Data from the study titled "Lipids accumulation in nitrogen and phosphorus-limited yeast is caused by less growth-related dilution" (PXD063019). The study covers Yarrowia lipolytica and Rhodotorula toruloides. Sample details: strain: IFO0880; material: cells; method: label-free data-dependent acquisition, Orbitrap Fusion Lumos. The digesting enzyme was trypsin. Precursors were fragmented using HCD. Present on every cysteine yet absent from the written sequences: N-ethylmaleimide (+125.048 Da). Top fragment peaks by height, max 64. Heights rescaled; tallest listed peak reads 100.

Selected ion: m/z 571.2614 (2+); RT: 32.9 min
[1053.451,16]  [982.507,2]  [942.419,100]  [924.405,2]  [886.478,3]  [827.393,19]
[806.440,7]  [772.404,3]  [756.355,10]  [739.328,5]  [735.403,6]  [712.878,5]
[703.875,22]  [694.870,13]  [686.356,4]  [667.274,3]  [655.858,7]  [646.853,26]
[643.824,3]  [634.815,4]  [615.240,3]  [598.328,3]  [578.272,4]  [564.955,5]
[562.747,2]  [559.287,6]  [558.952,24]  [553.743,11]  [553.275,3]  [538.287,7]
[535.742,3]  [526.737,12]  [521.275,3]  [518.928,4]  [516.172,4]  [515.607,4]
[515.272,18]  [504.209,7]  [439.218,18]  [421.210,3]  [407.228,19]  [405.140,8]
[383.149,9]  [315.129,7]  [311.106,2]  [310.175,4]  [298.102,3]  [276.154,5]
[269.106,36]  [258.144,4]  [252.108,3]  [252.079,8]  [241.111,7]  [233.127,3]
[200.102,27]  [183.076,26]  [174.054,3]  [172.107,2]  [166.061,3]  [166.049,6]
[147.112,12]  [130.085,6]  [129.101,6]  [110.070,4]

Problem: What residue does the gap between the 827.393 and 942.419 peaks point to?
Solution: The distance between the peaks is 115.026, which fits the residue mass of aspartate (D), 115.027.

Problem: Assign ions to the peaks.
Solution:
* 147.112 = y(1) +K
* 276.154 = y(2) +E
* 439.218 = y(3) +Y
* 538.287 = y(4) +V
* 756.355 = y(5) +W[+31.9898]
* 827.393 = y(6) +A
* 942.419 = y(7) +D
* 535.742 = y(8)++ +Q
* 200.102 = b(2) +AQ
* 315.129 = b(3) +D
* 129.101 = y(1)-H2O
* 130.085 = y(1)-NH3
* 258.144 = y(2)-H2O
* 421.210 = y(3)-H2O
* 739.328 = y(5)-NH3
* 924.405 = y(7)-H2O
* 1053.451 = y(8)-NH3
* 526.737 = y(8)-H2O++
* 183.076 = b(2)-NH3
* 298.102 = b(3)-NH3
* 172.107 = a(2)
* 562.747 = parent-NH3++
* 405.140 = internal DAW[+31.9898]
* 504.209 = internal DAW[+31.9898]V

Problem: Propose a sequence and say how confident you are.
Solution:
1. AQDAW[+31.9898]VYEK 0.90

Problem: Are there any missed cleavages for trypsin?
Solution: None were missed.